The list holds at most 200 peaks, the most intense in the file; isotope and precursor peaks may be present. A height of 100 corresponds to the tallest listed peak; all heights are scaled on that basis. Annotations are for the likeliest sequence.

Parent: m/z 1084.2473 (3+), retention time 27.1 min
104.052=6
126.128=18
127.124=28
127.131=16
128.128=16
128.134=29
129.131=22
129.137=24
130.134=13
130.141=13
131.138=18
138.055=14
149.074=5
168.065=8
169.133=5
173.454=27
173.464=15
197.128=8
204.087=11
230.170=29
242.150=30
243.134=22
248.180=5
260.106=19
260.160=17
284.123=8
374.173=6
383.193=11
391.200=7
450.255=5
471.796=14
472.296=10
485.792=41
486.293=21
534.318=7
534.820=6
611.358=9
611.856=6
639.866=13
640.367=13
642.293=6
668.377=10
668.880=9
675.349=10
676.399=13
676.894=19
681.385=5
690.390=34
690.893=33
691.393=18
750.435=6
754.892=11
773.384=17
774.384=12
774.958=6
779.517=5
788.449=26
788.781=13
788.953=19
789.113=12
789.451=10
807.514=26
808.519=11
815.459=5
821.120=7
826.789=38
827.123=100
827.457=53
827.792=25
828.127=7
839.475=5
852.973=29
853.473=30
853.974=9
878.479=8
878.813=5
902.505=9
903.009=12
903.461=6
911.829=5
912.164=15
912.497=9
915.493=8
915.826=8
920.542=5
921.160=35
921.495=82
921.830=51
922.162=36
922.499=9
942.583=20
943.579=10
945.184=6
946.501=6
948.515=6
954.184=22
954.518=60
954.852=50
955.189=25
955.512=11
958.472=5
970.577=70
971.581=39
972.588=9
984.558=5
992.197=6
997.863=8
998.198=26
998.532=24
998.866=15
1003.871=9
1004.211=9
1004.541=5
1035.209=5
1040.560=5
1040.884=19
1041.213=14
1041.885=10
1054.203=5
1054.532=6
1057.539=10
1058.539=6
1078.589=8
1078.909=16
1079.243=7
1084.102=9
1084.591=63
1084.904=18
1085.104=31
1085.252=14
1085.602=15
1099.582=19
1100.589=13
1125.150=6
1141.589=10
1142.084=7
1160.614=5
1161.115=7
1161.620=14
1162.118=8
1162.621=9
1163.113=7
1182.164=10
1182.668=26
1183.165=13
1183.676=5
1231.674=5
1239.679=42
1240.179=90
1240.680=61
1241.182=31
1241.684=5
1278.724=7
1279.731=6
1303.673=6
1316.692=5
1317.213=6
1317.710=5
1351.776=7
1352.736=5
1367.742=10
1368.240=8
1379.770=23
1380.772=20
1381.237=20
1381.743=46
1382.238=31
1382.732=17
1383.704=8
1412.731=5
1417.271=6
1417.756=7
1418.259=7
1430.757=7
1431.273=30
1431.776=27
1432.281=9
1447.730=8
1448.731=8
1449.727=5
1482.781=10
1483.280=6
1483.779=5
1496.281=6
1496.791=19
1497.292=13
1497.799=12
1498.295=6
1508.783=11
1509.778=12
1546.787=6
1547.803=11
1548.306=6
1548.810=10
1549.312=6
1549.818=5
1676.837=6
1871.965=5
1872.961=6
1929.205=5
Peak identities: y_2 +QL = 260.160, y_3 +M = 391.200, y_7 = 773.384, y_11 = 1447.730, y_12 +V = 1546.787, y_15 +PVE = 1871.965, y_23++ = 1482.781, b_2 +(tmt)-GY = 450.255, b_3 +K(tmt) = 807.514, b_4 +Y = 970.577, b_4++ = 485.792, b_5++ +P = 534.318, b_7++ +PG = 611.358, b_8 +G = 1278.724, b_8++ = 639.866, b_9 +T = 1379.770, b_9++ = 690.390, b_11++ +PV = 788.449, b_12++ +E = 852.973, b_13++ +V = 902.505, b_16++ +SK(tmt)D = 1182.164, b_17++ +D = 1239.679, b_20++ +PGE = 1381.237, b_21++ +V = 1430.757, b_22++ +M = 1496.281, y_2-H2O = 242.150, y_2-NH3 = 243.134, y_3-NH3 = 374.173, b_9-H2O++ = 681.385, a_3 = 779.517, a_4 = 942.583, a_9 = 1351.776, int. PGE = 284.123, int. PGEV = 383.193, int. PGEVMQ = 642.293, int. SK(tmt)DD = 675.349, M immonium = 104.052, intact tag = 230.170, tag reporter = 126.128, tag reporter = 127.124, tag reporter = 127.131, tag reporter = 128.128, tag reporter = 128.134, tag reporter = 129.131, tag reporter = 129.137, tag reporter = 130.134, tag reporter = 130.141, tag reporter = 131.138, b_4++ 13C = 486.293, b_5++ 13C = 534.820, b_7++ 13C = 611.856, b_8++ 13C = 640.367, b_9++ 13C = 690.893, b_9++ 13C2 = 691.393, y_7 13C = 774.384, b_11++ 13C = 788.953, b_11++ 13C2 = 789.451, b_3 13C = 808.519, b_12++ 13C = 853.473, b_12++ 13C2 = 853.974, b_13++ 13C = 903.009, a_4 13C = 943.579, b_4 13C = 971.581, b_4 13C2 = 972.588, b_16++ 13C = 1182.668, b_16++ 13C2 = 1183.165, b_16++ 13C3 = 1183.676, b_17++ 13C = 1240.179, b_17++ 13C2 = 1240.680, b_17++ 13C3 = 1241.182, b_8 13C = 1279.731, b_9 13C = 1380.772, b_20++ 13C = 1381.743, b_20++ 13C2 = 1382.238, b_20++ 13C3 = 1382.732, y_11 13C = 1448.731, y_11 13C2 = 1449.727, y_23++ 13C = 1483.280, y_23++ 13C2 = 1483.779, b_22++ 13C = 1496.791, b_22++ 13C2 = 1497.292, b_22++ 13C3 = 1497.799, y_12 13C = 1547.803, y_12 13C2 = 1548.810, y_12 13C3 = 1549.818, y_15 13C = 1872.961
Likeliest peptide: (tmt)-GYK(tmt)YPPGGTPVEVSK(tmt)DDPGEVMQL
Chance of being right: 99%
Mods: a TMT 6/10/11-plex tag on the N-terminus, a TMT 6/10/11-plex tag on K3 and a TMT 6/10/11-plex tag on K15 | Theoretical neutral mass: 3249.7200 Da | Precursor mass error: +0.0 ppm | Bonds covered: 16 of 23 | Protein match: Isoform Polluks of Mitochondrial sheath formation-associated protein (MISFA, A0A0U1RRN3-2) | Measured neutral mass: 3249.720 Da

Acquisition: This sample is of Homo sapiens origin. Conditions of this sample: material: sperm from semen; clinical group: normal. Digestion of the proteins employed trypsin. MS/MS on Orbitrap Fusion, fragmentation by HCD.